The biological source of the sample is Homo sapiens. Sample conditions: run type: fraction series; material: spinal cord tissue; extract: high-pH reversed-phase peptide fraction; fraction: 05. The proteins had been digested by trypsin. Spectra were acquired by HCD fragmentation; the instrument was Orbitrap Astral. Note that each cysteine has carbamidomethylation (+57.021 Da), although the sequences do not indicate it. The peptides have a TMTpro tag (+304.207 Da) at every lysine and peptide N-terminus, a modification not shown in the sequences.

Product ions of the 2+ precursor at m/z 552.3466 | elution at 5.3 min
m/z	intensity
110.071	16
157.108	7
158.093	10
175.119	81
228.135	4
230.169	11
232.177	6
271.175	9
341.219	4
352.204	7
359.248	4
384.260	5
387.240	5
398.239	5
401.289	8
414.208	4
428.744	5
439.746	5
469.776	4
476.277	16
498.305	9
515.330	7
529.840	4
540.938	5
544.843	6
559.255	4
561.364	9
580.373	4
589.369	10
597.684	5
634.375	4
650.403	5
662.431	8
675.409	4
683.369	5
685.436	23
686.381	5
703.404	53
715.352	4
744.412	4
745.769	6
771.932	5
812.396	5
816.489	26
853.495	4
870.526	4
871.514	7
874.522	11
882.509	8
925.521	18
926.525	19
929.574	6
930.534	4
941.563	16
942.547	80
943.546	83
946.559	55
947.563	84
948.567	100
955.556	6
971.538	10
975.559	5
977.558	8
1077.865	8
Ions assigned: [(175.119, "y1 +R"), (401.289, "y3 +LL"), (515.330, "y4 +N"), (685.436, "y6 +GL"), (476.277, "b2 +NG"), (589.369, "b3 +L"), (703.404, "b4 +N"), (816.489, "b5 +L"), (929.574, "b6 +L"), (157.108, "y1-H2O"), (158.093, "y1-NH3"), (271.175, "y2-NH3"), (384.260, "y3-NH3"), (498.305, "y4-NH3"), (686.381, "b4-NH3"), (561.364, "a3"), (675.409, "a4"), (341.219, "internal LNL"), (398.239, "internal GLNL")]
Top hit: NGLNLLR - near certain
Modifications: only the fixed ones
Molecular formula: C42[13C]7H87N13[15N]2O13
Calculated monoisotopic mass: 1102.6783 Da
Intensity explained: 31%
Cleavages seen: 6 of 6
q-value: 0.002
Source protein: Stalled ribosome sensor GCN1 (GCN1, Q92616)
Organism: Homo sapiens
Neutral mass: 1102.679 Da